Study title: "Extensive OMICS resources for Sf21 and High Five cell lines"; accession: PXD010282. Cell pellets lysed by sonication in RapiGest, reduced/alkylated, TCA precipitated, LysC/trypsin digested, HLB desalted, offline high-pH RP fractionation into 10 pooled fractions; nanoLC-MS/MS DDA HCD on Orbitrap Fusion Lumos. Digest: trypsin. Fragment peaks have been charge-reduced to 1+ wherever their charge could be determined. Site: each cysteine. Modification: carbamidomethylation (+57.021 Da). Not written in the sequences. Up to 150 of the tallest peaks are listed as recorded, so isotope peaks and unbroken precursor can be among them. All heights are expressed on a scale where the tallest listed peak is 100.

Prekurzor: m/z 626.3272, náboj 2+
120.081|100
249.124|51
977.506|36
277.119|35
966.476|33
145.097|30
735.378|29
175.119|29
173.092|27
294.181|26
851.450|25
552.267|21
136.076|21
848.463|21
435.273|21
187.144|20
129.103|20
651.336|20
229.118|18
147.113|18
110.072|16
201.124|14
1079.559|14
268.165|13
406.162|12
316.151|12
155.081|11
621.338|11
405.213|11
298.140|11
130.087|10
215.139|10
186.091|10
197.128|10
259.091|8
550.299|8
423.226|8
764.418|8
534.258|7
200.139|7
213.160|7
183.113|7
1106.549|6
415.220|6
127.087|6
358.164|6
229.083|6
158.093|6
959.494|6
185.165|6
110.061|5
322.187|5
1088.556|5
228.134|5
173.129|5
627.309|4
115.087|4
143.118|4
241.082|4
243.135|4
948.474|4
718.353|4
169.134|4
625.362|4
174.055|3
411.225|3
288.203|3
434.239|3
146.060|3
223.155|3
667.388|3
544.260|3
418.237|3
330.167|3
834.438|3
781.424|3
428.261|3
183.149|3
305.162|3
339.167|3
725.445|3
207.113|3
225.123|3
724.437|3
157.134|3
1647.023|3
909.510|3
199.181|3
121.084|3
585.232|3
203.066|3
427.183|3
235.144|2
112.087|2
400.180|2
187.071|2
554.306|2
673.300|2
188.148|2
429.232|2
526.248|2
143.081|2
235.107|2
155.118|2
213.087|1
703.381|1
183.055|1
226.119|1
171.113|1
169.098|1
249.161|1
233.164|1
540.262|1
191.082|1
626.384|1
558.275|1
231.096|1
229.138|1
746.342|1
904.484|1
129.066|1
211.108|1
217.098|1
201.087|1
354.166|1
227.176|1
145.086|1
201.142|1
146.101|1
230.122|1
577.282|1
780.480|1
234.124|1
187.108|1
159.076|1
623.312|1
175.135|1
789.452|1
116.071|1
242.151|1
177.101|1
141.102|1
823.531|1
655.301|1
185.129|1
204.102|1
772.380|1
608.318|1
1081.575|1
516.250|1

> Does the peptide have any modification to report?
The answer is no.

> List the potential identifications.
ATLDSLVEEFK
Conf.: 99%

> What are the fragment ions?
120.081 is imm F, 121.084 is imm F iso1, 129.103 is y1-H2O, 130.087 is y1-NH3, 145.097 is a2, 146.101 is a2 iso1, 147.113 is y1, 155.081 is b2-H2O, 173.092 is b2, 268.165 is b3-H2O, 294.181 is y2, 298.140 is int. LDS-H2O, 316.151 is int. LDS, 330.167 is int. TLD, 358.164 is int. VEE, 405.213 is y3-H2O, 406.162 is int. EEF, 415.220 is int. DSLV, 423.226 is y3, 429.232 is int. LDSL, 534.258 is y4-H2O, 552.267 is y4, 651.336 is y5, 764.418 is y6, 851.450 is y7, 948.474 is y8-H2O, 966.476 is y8, 1079.559 is y9

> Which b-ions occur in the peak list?
b2.